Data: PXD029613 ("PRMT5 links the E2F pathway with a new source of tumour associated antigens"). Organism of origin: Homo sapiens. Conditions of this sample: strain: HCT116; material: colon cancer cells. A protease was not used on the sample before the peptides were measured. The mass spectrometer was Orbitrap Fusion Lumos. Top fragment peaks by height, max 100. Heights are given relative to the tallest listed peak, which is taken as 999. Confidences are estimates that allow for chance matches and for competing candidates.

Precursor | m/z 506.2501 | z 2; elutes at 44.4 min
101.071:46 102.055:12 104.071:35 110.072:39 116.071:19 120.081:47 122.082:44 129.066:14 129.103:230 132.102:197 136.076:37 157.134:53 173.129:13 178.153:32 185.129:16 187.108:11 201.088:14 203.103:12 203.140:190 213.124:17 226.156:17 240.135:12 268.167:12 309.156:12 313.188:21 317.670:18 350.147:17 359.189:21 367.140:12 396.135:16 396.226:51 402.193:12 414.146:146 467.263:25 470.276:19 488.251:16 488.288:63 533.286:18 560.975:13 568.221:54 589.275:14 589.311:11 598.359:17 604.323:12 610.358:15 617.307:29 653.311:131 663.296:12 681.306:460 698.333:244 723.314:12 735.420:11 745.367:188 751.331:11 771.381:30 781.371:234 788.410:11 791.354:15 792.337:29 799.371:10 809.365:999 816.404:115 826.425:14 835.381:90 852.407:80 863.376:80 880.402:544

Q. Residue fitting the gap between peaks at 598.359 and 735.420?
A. A residue mass of 137.059, that of histidine (H), matches the observed gap of 137.061.

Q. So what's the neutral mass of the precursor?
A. Evaluating 2 × (m/z − 1.00728) gives 1010.486 Da.

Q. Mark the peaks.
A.
  132.10 y1 +I
  203.14 y2 +A
  598.36 y6
  735.42 y7 +H
  414.15 b3 +M(ox)EH
  568.22 b5 +PG
  681.31 b6 +L
  809.37 b7 +Q
  880.40 b8 +A
  185.13 y2-H2O
  313.19 y3-H2O
  350.15 b3-CH4SO
  396.14 b3-H2O
  617.31 b6-CH4SO
  663.30 b6-H2O
  745.37 b7-CH4SO
  791.35 b7-H2O
  792.34 b7-NH3
  816.40 b8-CH4SO
  863.38 b8-NH3
  653.31 a6
  781.37 a7
  852.41 a8
  268.17 int(PGL)
  396.23 int(PGLQ)
  467.26 int(PGLQA)
  101.07 Q immonium
  102.06 E immonium
  110.07 H immonium

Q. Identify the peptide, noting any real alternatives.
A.
* M(ox)EHPGLQAI, 0.99

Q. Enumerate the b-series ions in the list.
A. b3, b5, b6, b7 and b8.

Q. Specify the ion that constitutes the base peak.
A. For m/z 809.365, the assignment is b7: the first 7 residues (MEHPGLQ), charge 1+.